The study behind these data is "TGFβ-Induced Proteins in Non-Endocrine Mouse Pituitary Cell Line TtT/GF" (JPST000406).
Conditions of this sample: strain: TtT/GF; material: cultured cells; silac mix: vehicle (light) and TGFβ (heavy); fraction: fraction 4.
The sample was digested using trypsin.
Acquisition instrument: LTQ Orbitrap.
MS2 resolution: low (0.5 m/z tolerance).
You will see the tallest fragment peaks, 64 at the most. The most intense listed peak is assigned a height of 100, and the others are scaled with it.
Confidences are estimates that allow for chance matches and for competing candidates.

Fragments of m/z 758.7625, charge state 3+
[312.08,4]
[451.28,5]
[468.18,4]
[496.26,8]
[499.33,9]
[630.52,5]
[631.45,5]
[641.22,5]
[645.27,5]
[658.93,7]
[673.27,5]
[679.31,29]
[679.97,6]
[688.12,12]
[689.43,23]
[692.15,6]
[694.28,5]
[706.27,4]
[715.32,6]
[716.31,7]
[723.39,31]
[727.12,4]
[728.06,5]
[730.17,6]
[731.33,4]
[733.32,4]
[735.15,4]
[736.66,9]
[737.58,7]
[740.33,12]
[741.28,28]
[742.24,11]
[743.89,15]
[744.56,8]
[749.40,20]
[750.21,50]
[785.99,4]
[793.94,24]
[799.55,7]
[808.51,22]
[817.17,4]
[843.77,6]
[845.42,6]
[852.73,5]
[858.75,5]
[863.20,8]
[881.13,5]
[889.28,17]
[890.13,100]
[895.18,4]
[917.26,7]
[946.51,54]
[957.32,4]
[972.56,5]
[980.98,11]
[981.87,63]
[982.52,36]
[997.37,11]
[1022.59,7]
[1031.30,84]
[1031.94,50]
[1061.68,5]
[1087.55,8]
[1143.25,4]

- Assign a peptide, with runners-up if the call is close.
  VLVALYEEPEK[+6.0201]PTSALDFLK[+6.0201] (99%)

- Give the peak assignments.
  496.26: b5+; 499.33: y9++; 688.12: b12++; 743.89: y13++; 808.51: y14++ or b15-H2O++; 890.13: y15++; 946.51: y16++; 981.87: y17++; 997.37: y9+; 1031.30: y18++; 1061.68: b19++

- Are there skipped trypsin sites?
  Missed sites: 0.